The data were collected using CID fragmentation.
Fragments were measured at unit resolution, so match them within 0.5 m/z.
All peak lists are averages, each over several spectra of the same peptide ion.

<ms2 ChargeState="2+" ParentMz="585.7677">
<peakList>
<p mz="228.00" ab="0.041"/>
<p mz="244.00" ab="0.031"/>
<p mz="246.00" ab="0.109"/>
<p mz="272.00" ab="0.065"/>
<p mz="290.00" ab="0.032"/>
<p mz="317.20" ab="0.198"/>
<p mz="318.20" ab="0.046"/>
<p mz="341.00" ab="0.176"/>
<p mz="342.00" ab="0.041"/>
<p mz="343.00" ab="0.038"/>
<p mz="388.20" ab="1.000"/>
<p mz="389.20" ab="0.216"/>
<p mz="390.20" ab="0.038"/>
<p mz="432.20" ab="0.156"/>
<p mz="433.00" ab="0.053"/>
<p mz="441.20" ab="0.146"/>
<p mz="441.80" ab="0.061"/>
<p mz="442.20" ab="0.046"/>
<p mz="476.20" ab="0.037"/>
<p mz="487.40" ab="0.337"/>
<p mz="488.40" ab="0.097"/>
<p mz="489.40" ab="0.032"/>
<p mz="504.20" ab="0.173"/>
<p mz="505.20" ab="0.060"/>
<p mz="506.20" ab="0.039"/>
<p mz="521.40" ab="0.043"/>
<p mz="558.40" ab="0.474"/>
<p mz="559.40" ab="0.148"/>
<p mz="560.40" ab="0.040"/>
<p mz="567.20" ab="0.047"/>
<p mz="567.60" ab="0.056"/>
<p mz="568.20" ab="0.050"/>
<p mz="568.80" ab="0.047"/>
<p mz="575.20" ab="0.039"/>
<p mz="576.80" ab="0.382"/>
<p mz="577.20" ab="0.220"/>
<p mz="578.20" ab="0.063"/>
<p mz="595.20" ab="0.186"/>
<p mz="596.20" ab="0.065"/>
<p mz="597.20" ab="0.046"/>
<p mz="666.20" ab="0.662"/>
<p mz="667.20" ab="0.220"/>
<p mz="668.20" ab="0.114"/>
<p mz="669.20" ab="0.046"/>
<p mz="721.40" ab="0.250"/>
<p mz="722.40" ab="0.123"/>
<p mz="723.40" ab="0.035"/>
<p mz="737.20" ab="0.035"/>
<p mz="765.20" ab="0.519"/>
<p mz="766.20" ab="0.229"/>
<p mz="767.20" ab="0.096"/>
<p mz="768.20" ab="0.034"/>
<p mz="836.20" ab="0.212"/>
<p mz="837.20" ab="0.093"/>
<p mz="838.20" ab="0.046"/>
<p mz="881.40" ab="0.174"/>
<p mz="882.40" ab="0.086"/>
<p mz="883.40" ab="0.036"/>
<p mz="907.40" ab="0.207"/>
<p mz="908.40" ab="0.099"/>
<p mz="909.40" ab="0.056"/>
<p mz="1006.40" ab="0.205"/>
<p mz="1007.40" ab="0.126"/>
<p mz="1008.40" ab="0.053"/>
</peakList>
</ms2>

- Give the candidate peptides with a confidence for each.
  {"EC[Carbamidomethyl]C[Carbamidomethyl]YAVAAVK": "99%"}

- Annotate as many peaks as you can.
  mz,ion
388.20,y4
666.20,b5-H2O
765.20,b6-H2O
558.40,y6
576.80,precursor-H2O^2+
487.40,y5
721.40,y7
766.20,b6-H2O isotope
667.20,b5-H2O isotope
389.20,y4 isotope
836.20,b7-H2O
907.40,b8-H2O
1006.40,b9-H2O
317.20,y3
595.20,b4-H2O
881.40,y8
559.40,y6 isotope
441.20,y8^2+
1007.40,b9-H2O isotope
722.40,y7 isotope
908.40,b8-H2O isotope
488.40,y5 isotope
837.20,b7-H2O isotope
882.40,y8 isotope
596.20,b4-H2O isotope
272.00,b2-H2O
521.40,y9^2+
290.00,b2

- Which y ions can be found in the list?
  y3, y4, y5, y6, y7, y8 and y9.

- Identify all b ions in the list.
  b2.

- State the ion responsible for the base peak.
  The peak at m/z 388.20 comes from y4, that is, the last 4 residues (AAVK), charge 1+.